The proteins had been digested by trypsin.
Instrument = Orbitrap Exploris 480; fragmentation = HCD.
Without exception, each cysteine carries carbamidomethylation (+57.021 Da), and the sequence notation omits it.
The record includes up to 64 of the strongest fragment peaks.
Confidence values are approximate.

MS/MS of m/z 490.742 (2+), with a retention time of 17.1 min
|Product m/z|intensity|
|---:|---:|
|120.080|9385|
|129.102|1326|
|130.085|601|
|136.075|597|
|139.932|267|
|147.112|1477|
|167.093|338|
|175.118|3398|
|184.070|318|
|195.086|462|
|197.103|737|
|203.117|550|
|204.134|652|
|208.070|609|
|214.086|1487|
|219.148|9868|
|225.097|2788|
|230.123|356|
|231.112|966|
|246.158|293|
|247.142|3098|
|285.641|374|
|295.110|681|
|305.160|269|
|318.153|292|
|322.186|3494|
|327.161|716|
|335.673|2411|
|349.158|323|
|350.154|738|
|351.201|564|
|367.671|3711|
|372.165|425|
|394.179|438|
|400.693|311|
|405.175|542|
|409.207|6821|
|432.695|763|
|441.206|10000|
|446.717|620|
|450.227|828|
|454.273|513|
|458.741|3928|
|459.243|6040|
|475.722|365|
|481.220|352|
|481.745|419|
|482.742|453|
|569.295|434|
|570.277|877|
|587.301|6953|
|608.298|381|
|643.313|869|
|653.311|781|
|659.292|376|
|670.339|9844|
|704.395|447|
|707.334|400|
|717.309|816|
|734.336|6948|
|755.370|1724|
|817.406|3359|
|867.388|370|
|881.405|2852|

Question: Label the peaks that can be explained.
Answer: y6 2+ 441.21 | a2 219.15 | y5-CH4SO 670.34 | Imm-F 120.08 | y4 587.30 | y5 734.34 | y6-CH4SO 2+ 409.21 | y3 459.24 | parent-CH4SO 2+ 458.74 | y5 2+ 367.67 | y2 322.19 | y1 175.12 | y6-CH4SO 817.41 | b2 247.14 | y6 881.41 | y5-CH4SO 2+ 335.67 | y4-NH3 570.28 | y5-NH3 717.31 | y6-NH3 2+ 432.70 | internal FM(ox) 295.11 | b3 394.18 | y4-H2O 569.30 | b5 659.29 | y4-NH3 2+ 285.64 | y2-NH3 305.16

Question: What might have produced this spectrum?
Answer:
1) VFM(ox)QHFR | 99%

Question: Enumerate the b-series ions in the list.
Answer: b2, b3 and b5.

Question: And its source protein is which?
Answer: Vitellogenin-3 (vit-3, Q9N4J2), residues 493 to 499 (not unique: other genes encoding it, 2).